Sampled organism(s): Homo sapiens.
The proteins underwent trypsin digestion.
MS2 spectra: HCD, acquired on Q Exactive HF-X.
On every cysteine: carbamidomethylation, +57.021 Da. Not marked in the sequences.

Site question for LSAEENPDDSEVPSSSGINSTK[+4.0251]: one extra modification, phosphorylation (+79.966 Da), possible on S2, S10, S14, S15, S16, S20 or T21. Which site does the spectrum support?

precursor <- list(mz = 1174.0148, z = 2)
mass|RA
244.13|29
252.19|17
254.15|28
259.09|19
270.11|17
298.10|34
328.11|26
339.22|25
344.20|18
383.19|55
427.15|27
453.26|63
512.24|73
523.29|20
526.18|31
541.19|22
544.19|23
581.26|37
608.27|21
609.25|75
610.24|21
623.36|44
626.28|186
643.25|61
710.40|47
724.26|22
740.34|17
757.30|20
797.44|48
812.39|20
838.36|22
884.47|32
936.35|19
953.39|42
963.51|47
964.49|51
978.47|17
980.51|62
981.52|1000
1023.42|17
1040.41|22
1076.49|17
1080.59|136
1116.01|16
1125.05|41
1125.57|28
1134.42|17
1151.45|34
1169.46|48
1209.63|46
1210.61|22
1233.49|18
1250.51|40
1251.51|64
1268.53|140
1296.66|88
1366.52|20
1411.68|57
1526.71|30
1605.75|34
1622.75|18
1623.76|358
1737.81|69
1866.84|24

The modification resides on S2; written in full, LS[+79.9663]AEENPDDSEVPSSSGINSTK[+4.0251]. Agreement with y_13 at 1296.66, y_16 at 1623.76 and y_17 at 1737.81 is found for S2 but not for S10. For y_10 at 981.52, y_11 at 1080.59 and y_16 at 1623.76, S2 gives a match and placement on S14 gives none. The ion evidence from y_10 at 981.52, y_11 at 1080.59 and y_16 at 1623.76 matches a modified S2 and not a modification on S15.

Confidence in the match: near certain
Fragment matches:
- 252.19: y_2
- 254.15: b_3-H3PO4
- 259.09: EE internal
- 328.11: PDD internal
- 339.22: y_3
- 383.19: b_4-H3PO4
- 453.26: y_4
- 512.24: b_5-H3PO4
- 544.19: PDDSE internal
- 623.36: y_6
- 626.28: b_6-H3PO4
- 643.25: PDDSEV internal
- 710.40: y_7
- 724.26: b_6
- 797.44: y_8
- 812.39: y_16^2
- 838.36: b_8-H3PO4
- 884.47: y_9
- 953.39: b_9-H3PO4
- 963.51: y_10-H2O
- 964.49: y_10-NH3
- 981.52: y_10
- 1040.41: b_10-H3PO4
- 1080.59: y_11
- 1169.46: b_11-H3PO4
- 1209.63: y_12
- 1268.53: b_12-H3PO4
- 1296.66: y_13
- 1366.52: b_12
- 1411.68: y_14
- 1526.71: y_15
- 1605.75: y_16-H2O
- 1623.76: y_16
- 1737.81: y_17
- 1866.84: y_18